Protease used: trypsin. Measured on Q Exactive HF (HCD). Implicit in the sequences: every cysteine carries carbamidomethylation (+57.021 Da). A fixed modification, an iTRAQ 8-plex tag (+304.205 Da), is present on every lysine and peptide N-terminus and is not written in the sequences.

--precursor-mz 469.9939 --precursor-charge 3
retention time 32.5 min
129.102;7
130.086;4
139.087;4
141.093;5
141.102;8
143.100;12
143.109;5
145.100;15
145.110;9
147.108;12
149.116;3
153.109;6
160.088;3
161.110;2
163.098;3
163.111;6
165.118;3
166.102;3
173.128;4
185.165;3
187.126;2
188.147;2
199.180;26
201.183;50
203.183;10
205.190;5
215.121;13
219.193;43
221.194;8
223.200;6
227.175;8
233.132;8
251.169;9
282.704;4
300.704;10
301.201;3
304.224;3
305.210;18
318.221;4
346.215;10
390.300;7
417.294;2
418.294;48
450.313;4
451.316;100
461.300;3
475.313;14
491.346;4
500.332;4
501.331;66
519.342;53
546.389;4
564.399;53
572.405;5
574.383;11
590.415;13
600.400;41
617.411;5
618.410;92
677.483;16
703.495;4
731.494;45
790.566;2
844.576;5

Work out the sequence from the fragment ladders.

A precursor at m/z 469.9939 with charge 3+ means a neutral mass of 1406.960 Da.

y series, reading in from the C-terminus, initial value water plus a proton (19.018):
y1 451.316: +432.298 = K(+304.21)
y2 564.399: +113.083 = L/I
y3 677.483: +113.084 = L/I
y4 790.566: +113.083 = L/I
Last y ion to MH+: 617.40 = an open gap

Here is the b series, read from the N-terminus and starting from a proton (1.007):
b1 418.294: +417.287 = L/I with the terminal +304.21
b2 519.342: +101.048 = T
b3 618.410: +99.068 = V
b4 731.494: +113.084 = L/I
b5 844.576: +113.082 = L/I
Last b -> MH+ - H2O (whole peptide): 545.38 = a gap that fits K(+304.21) + L/I (order open)

The assignment is LTVIIIK, and calculation gives its mass as 1406.969 Da. The ladders do not distinguish L from I.

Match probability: 99%
Explained peaks: internal-II-28 199.180 | internal-II 227.175 | y2^2+ 282.704 | cleaved tag 305.210 | a1 390.300 | b1 418.294 | y1 451.316 | a2 491.346 | b2-18 501.331 | b2 519.342 | y2-18 546.389 | y2 564.399 | a3 590.415 | b3-18 600.400 | b3 618.410 | y3 677.483 | a4 703.495 | b4 731.494 | y4 790.566 | b5 844.576